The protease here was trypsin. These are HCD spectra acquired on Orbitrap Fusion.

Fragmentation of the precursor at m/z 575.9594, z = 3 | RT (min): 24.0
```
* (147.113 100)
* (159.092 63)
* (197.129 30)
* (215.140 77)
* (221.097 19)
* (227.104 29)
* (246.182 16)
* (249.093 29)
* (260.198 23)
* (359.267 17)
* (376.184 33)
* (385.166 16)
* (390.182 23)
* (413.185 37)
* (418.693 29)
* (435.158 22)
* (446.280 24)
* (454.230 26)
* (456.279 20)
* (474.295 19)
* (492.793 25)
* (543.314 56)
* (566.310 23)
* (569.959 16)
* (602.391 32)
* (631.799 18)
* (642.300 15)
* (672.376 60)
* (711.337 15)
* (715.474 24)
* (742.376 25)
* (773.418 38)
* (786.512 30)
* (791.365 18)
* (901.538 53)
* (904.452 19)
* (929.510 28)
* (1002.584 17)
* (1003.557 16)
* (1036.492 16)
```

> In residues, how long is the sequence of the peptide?
14 residues long.

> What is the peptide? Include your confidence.
#1 ELC[+57.0215]KEHGVTPEWIK 0.99

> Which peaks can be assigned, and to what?
147.113 (y1), 215.140 (a2), 159.092 (imm W), 672.376 (y5), 773.418 (y6), 413.185 (int. PEW), 227.104 (int. PE), 418.693 (b7-H2O++), 929.510 (y8), 742.376 (y12++), 446.280 (y3), 390.182 (b6-H2O++), 260.198 (y2), 631.799 (b11-H2O++), 569.959 (precursor-H2O+++), 1036.492 (b9-H2O), 642.300 (b5-H2O)

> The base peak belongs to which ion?
m/z 147.113 = y1; the last residue (K), charge 1+.

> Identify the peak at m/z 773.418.
The ion observed at m/z 773.418 is y6. It represents the last 6 residues (TPEWIK), charge 1+.